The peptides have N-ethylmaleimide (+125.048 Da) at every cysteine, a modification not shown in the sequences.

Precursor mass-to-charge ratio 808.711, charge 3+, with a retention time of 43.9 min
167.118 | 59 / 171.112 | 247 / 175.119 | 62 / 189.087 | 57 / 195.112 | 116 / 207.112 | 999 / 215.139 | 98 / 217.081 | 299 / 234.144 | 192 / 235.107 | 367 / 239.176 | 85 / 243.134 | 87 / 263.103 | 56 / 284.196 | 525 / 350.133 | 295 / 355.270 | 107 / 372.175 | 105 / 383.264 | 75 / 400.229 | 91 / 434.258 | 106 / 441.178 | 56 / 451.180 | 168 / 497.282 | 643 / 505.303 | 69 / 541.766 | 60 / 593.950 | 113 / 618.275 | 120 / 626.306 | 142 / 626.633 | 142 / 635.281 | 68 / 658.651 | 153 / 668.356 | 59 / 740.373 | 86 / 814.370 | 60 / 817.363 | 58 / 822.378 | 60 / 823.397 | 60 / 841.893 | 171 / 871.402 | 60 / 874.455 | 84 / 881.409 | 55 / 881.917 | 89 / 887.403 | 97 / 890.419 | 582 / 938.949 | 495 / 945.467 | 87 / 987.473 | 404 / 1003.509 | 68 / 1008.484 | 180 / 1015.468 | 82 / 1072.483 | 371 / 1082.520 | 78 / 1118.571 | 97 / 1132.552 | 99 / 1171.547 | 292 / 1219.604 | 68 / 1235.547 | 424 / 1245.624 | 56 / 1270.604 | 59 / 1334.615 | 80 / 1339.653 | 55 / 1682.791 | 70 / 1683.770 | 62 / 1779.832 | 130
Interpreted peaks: y2 = 234.144 | y4 = 434.258 | y5 = 505.303 | y6 = 668.356 | y8 = 945.467 | y9 = 1082.520 | y9++ = 541.766 | y11 = 1339.653 | y14 = 1682.791 | y14++ = 841.893 | y15 = 1779.832 | y15++ = 890.419 | y16++ = 938.949 | y17++ = 987.473 | b2 = 235.107 | b3 = 350.133 | b4 = 451.180 | y15-H2O++ = 881.409 | y15-NH3++ = 881.917 | a2 = 207.112 | PP-CO internal = 167.118 | DT-CO internal = 189.087 | PP internal = 195.112 | DT internal = 217.081 | FD internal = 263.103 | NYY internal = 441.178 | PPPPMD internal = 635.281
Match: SFDTPPPPMDEKHNYYASISK
Assignment confidence: 99%
Modifications: none; Bond coverage: 13 of 20; Organism: Rattus norvegicus; Neutral mass: 2423.111 Da; Residues the ladder does not order: S1-F2, P8-D10, E11-K12, N14-Y15, S18-I19, S20-K21
Probably co-isolated: VALVYGQM[Oxidation]NEPPGAR [z=2] - b2 = 171.112 | y1 = 175.119 | b3 = 284.196 | b4 = 383.264 | y4 = 400.229 | y5 = 497.282 | y8 = 887.403 | y10 = 1072.483 | y11 = 1235.547 | y12 = 1334.615

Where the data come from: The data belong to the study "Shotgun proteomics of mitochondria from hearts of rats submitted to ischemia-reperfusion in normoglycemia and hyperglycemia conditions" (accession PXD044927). Sample origin: Rattus norvegicus. The sample: material: cardiac mitochondria; treatment: ex vivo ischemia-reperfusion; medium: hyperglycemic Krebs-Henseleit buffer. The enzyme used for digestion was trypsin. Which instrument? Q Exactive HF.